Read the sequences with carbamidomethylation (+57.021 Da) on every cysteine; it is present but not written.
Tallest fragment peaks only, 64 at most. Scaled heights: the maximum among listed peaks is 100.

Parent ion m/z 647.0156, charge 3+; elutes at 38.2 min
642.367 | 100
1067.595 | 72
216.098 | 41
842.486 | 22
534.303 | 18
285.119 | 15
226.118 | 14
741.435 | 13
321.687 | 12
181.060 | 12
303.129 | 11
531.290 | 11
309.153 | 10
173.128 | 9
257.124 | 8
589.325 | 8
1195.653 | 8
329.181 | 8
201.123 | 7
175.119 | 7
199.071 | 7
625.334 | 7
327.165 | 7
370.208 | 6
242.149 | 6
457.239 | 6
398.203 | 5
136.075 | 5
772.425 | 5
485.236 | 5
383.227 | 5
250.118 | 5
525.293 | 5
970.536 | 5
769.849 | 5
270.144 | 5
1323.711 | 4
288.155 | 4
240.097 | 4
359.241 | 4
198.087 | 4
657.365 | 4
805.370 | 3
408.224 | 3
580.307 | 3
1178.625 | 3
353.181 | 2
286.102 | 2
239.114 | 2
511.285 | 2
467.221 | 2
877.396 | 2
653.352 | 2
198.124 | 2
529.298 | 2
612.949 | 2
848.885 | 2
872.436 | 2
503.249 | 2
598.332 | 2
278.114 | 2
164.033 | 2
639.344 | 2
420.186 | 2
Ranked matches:
1. SQSLSLQQPQTVPQK(+114.04)R | 0.99
PTMs: a diglycine remnant of ubiquitin on K15
Chemical formula: C81H139N27O28
Precursor mass error: -1.7 ppm
Explained intensity: 82%
Backbone bonds with an ion: 11 of 15
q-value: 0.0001
Source protein: Tripartite motif-containing protein 30A (Trim30a, P15533)
Protein's organism: Mus musculus
Residues the ladder does not order: S1-Q2, L4-S5, P13-K15
Identified fragments:
642.367 | 100 y4
1067.595 | 72 y8
216.098 | 41 b2
842.486 | 22 y6
534.303 | 18 y8++
285.119 | 15 b3-H2O
226.118 | 14 internal QP
741.435 | 13 y5
321.687 | 12 y4++
181.060 | 12 ?
303.129 | 11 b3
531.290 | 11 ?
309.153 | 10 internal PQT-H2O
173.128 | 9 internal SL-CO
257.124 | 8 internal QQ
589.325 | 8 y9-H2O++
1195.653 | 8 y9
329.181 | 8 internal QSL
201.123 | 7 internal SL
175.119 | 7 y1
199.071 | 7 b2-NH3
625.334 | 7 ?
327.165 | 7 internal PQT
370.208 | 6 internal LQQ
242.149 | 6 internal LQ
457.239 | 6 internal SLQQ
398.203 | 5 b4-H2O
136.075 | 5 ?
772.425 | 5 ?
485.236 | 5 b5-H2O
383.227 | 5 ?
250.118 | 5 ?
525.293 | 5 y8-H2O++
970.536 | 5 y7
769.849 | 5 ?
270.144 | 5 internal SLS-H2O
1323.711 | 4 y10
288.155 | 4 internal SLS
240.097 | 4 ?
359.241 | 4 ?
198.087 | 4 b2-H2O
657.365 | 4 ?
805.370 | 3 ?
408.224 | 3 ?
580.307 | 3 ?
1178.625 | 3 y9-NH3
353.181 | 2 ?
286.102 | 2 b3-NH3
239.114 | 2 ?
511.285 | 2 ?
467.221 | 2 ?
877.396 | 2 ?
653.352 | 2 y10-H2O++
198.124 | 2 internal QP-CO
529.298 | 2 ?
612.949 | 2 ?
848.885 | 2 ?
872.436 | 2 ?
503.249 | 2 b5
598.332 | 2 y9++
278.114 | 2 ?
164.033 | 2 ?
639.344 | 2 ?
420.186 | 2 ?

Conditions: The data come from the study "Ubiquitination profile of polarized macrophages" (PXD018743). Taxonomy: Mus musculus. Sample conditions: material: macrophages; treatment: lipopolysaccharide; extract: K-ε-GG ubiquitin remnant peptide enrichment. Proteolysis: trypsin. Measured on Q Exactive (HCD).